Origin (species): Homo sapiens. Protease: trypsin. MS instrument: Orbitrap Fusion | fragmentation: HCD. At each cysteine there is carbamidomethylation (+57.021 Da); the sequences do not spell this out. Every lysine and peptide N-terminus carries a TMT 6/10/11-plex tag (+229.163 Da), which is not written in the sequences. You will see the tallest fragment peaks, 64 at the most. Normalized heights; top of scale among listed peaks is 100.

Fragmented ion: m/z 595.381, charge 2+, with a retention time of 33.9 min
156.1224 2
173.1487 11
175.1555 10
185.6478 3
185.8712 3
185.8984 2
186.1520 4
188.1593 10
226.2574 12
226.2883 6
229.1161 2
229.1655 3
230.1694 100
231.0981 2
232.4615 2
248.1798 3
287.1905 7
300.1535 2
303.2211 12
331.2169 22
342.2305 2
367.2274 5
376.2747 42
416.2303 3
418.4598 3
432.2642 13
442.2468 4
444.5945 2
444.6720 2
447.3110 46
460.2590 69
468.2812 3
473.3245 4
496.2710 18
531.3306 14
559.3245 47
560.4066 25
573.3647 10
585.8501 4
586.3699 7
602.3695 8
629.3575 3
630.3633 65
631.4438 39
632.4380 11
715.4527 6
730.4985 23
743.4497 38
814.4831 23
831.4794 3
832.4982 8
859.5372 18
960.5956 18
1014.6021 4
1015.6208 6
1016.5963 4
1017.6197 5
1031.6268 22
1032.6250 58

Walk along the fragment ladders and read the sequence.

The precursor at m/z 595.381, charge 2+, has a neutral mass of 1188.747 Da.

y series, C-terminal end first, starting from the mass of water plus a proton (19.018):
y1 376.2747: +357.2569 = K(+229.16)
y2 447.3110: +71.0363 = A
y ion 730.4985: +283.1875 = an unresolved gap
y ion 859.5372: +129.0387 = E
Whole peptide (MH+) minus the last y ion: 330.22 = T with the terminal +229.16

b-ion ladder, read starting at the N-terminus, from a single proton (1.007):
b1 331.2169: +330.2096 = T with the terminal +229.16
b2 460.2590: +129.0421 = E
b3 559.3245: +99.0655 = V
b4 630.3633: +71.0388 = A
b5 743.4497: +113.0864 = L/I
b6 814.4831: +71.0334 = A
Spacing between the final b ion and MH+ minus water: 357.26 = K(+229.16)

TEVALAK matches; calculated mass 1188.748 Da. The masses do not tell L from I, so that choice is not read from the ladders.

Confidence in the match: 99%
Interpreted peaks:
ion	m/z
EV internal	229.1161
whole tag	230.1694
EVA internal	300.1535
a1+	303.2211
b1+	331.2169
y1+	376.2747
a2+	432.2642
b2-H2O+	442.2468
y2+	447.3110
b2+	460.2590
a3+	531.3306
b3+	559.3245
prec-H2O++	586.3699
a4+	602.3695
b4+	630.3633
a5+	715.4527
y5+	730.4985
b5+	743.4497
b6+	814.4831
y6+	859.5372